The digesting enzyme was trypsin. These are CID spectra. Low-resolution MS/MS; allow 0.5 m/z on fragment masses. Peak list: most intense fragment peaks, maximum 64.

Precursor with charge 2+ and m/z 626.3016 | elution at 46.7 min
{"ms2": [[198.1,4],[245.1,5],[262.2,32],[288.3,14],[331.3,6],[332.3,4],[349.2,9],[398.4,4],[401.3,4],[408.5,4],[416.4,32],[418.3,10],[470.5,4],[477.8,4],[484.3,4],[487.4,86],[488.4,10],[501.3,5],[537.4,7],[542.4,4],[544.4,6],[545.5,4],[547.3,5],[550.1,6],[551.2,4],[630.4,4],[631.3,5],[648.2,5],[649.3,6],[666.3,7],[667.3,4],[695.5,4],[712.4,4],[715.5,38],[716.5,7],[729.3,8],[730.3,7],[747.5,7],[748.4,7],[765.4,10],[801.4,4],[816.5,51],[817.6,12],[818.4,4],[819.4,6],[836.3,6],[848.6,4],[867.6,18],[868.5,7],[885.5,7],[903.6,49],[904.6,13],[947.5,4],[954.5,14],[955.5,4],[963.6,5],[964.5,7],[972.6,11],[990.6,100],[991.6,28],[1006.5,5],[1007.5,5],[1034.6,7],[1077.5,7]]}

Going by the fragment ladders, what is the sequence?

The precursor, m/z 626.3016 with charge state 2+, has neutral mass 1250.589 Da.

Start at 19.018 (water plus a proton) and follow the y series from the C-terminus:
y2 288.3: +269.3 = a gap consistent with L/I + R
y3 416.4: +128.1 = K/Q
y4 487.4: +71.0 = A
y6 715.5: +228.1 = a gap consistent with D + L/I, or E + V, or M + P, or N + N
y7 816.5: +101.0 = T
y8 903.6: +87.1 = S
y9 990.6: +87.0 = S
Difference between MH+ and the last y ion: 261.0 = a gap consistent with C(+57.02) + T, or F + N, or M(+15.99) + N

b fragments, read from the N-terminus, starting with one proton (1.007):
b2 262.2: +261.2 = a gap consistent with C(+57.02) + T, or F + N, or M(+15.99) + N
b3 349.2: +87.0 = S
b5 537.4: +188.2 = a gap consistent with G + M, or S + T
b6 666.3: +128.9 = E
b7 765.4: +99.1 = V
b9 964.5: +199.1 = a gap consistent with A + K/Q
b10 1077.5: +113.0 = L/I
Subtracting water and the last b ion from MH+: 156.1 = R

The steps fix [261.2]SSTEVA(K/Q)LR, where a mass stands for residues that they leave open. L = Leu or Ile.

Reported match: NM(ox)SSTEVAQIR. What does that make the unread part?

Gap 261.2 -> NM(ox) (261.078)
Peptide mass: 1250.593 Da (calculated).

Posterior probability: 0.99
Peak labels: 288.3 (y2), 416.4 (y3), 487.4 (y4), 715.5 (y6), 816.5 (y7), 903.6 (y8), 990.6 (y9), 262.2 (b2), 349.2 (b3), 537.4 (b5), 666.3 (b6), 765.4 (b7), 964.5 (b9), 1077.5 (b10), 398.4 (y3-18), 885.5 (y8-18), 972.6 (y9-18), 245.1 (b2-17), 331.3 (b3-18), 418.3 (b4-18), 648.2 (b6-18), 649.3 (b6-17), 747.5 (b7-18), 819.4 (b8-17), 947.5 (b9-17), 488.4 (y4+i), 716.5 (y6+i), 817.6 (y7+i), 904.6 (y8+i), 991.6 (y9+i)